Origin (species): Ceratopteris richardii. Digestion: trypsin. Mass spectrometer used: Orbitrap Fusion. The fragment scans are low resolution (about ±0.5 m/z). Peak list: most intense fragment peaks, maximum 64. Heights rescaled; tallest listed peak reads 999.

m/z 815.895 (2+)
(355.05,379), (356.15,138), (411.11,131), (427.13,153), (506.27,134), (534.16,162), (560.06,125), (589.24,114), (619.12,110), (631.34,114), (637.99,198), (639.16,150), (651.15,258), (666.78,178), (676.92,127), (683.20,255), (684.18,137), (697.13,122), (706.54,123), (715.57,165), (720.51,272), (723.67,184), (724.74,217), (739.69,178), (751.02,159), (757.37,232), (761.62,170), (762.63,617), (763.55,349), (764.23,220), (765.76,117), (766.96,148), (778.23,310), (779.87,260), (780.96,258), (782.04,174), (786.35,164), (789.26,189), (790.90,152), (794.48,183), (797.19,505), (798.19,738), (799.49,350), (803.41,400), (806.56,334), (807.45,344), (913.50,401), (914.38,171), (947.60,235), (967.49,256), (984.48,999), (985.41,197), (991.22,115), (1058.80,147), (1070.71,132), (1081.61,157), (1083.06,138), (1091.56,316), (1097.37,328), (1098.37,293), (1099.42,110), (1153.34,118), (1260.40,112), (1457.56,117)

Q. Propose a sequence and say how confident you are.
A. LADAYIATEAANHDR, 0.99

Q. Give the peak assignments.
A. 427.13 is y3 | 683.20 is y6 | 913.50 is y8 | 984.48 is y9 | 1097.37 is y10 | 1260.40 is y11 | 534.16 is b5 | 506.27 is a5 | 806.56 is p-H2O(2+) | 684.18 is y6 M+1 | 914.38 is y8 M+1 | 985.41 is y9 M+1

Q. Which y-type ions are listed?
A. y3, y6, y8, y9, y10 and y11.

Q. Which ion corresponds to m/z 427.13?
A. m/z 427.13 is y3: the last 3 residues (HDR), charge 1+.